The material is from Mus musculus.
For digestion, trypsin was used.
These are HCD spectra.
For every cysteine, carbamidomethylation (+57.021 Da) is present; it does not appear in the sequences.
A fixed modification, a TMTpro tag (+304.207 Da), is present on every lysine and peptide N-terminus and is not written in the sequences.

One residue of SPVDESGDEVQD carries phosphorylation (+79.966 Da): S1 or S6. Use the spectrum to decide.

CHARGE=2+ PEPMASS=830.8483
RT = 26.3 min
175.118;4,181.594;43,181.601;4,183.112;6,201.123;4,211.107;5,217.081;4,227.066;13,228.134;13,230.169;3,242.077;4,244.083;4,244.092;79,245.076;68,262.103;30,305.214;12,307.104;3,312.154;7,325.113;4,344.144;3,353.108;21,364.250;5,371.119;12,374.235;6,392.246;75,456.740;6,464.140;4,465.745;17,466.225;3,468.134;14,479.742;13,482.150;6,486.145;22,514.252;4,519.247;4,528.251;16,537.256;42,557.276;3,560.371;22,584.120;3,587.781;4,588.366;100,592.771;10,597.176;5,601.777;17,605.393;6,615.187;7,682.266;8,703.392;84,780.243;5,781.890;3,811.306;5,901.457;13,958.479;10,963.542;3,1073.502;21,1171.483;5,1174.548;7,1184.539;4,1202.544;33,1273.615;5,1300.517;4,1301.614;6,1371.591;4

Site = S6; peptide = SPVDES[+79.9663]GDEVQD. Agreement with b1 at 392.246, b3 at 588.366 and b4 at 703.392 is found for S6 but not for S1.

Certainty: secure, 99%
Peak identities: 228.134 (internal VQ), 244.092 (y2-H2O), 245.076 (y2-NH3), 262.103 (y2), 305.214 (cleaved tag), 312.154 (internal PVD), 344.144 (y3-NH3), 364.250 (a1), 392.246 (b1), 560.371 (a3), 588.366 (b3), 703.392 (b4), 901.457 (b6-H3PO4), 958.479 (b7-H3PO4), 1073.502 (b8-H3PO4), 1171.483 (b8), 1202.544 (b9-H3PO4), 1300.517 (b9), 1301.614 (b10-H3PO4)